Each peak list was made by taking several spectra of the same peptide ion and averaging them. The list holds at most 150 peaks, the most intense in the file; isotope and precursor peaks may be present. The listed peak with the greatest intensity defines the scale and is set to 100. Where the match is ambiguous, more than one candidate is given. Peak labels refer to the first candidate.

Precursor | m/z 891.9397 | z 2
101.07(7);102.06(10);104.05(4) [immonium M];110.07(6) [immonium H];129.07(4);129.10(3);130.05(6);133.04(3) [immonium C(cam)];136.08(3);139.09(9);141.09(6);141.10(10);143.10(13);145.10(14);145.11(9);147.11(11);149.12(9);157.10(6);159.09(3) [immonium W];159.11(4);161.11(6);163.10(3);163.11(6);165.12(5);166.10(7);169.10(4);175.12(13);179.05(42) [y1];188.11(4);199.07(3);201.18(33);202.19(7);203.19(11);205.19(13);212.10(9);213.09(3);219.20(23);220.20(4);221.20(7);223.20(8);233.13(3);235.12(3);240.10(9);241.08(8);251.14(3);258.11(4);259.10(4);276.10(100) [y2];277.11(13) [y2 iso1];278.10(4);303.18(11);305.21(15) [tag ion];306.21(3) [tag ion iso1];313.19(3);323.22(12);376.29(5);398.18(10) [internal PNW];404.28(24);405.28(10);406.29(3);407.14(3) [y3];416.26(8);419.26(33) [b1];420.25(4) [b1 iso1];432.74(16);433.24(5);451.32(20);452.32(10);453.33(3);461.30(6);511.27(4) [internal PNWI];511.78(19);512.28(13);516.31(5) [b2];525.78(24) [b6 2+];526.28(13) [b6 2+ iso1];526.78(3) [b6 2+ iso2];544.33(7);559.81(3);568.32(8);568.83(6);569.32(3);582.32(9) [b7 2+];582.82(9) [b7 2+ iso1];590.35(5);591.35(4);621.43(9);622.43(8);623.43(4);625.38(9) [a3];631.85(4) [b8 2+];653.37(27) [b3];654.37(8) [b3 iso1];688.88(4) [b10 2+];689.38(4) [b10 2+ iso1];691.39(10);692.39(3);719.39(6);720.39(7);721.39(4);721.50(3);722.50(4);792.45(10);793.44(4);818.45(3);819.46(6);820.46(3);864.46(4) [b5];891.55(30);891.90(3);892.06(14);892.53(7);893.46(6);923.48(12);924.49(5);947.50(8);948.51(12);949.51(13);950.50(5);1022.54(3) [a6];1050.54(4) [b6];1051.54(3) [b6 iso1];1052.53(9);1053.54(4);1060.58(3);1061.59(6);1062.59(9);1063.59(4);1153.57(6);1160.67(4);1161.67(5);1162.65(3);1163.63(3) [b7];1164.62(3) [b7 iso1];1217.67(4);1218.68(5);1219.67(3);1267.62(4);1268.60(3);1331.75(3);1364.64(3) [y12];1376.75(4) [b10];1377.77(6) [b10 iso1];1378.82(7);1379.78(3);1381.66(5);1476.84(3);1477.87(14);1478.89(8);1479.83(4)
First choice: (itraq8)-NPHPNWIVGGMPC(cam)
P(correct): 99%
Modifications: an iTRAQ 8-plex tag on the N-terminus and carbamidomethylation on C13
Formula: C72[13C]7H119N22[15N]O20S2
Monoisotopic mass: 1781.8648 Da
Protein's organism: Escherichia coli
Order taken from the database: P4-N5

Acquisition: Sample from Escherichia coli. Frag. method: HCD.